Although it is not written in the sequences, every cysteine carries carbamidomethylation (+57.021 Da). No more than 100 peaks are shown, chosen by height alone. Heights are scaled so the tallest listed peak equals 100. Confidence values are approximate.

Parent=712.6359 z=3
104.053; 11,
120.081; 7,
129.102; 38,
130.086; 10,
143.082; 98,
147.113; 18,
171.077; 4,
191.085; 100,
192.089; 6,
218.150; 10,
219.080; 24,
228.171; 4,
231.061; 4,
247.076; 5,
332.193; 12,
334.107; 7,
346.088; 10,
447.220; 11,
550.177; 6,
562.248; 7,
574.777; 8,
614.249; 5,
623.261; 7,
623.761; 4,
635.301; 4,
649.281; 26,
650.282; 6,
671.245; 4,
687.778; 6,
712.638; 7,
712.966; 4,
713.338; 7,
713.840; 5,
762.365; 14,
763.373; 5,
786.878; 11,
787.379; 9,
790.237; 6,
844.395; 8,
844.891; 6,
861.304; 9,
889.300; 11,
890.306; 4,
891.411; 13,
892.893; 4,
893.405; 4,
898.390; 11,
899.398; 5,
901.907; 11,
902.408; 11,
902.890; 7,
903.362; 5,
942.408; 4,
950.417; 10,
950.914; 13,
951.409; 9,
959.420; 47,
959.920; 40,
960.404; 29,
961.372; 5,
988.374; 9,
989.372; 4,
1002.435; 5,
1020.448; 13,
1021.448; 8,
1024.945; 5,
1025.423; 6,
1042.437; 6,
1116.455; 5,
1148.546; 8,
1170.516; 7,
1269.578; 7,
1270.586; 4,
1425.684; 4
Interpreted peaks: none made
Sequence: no confident match

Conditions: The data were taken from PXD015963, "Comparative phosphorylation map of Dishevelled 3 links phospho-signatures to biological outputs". This sample is of Homo sapiens origin. Conditions of this sample: strain: HEK293T; material: cells, anti-FLAG immunoprecipitate (DVL3 gel band); genotype: FLAG-DVL3 overexpression; treatment: control (empty vector pcDNA3); extract: TiO2 phosphopeptide enrichment. Protein cleavage by trypsin. Instrument = LTQ Orbitrap Elite; fragmentation = HCD.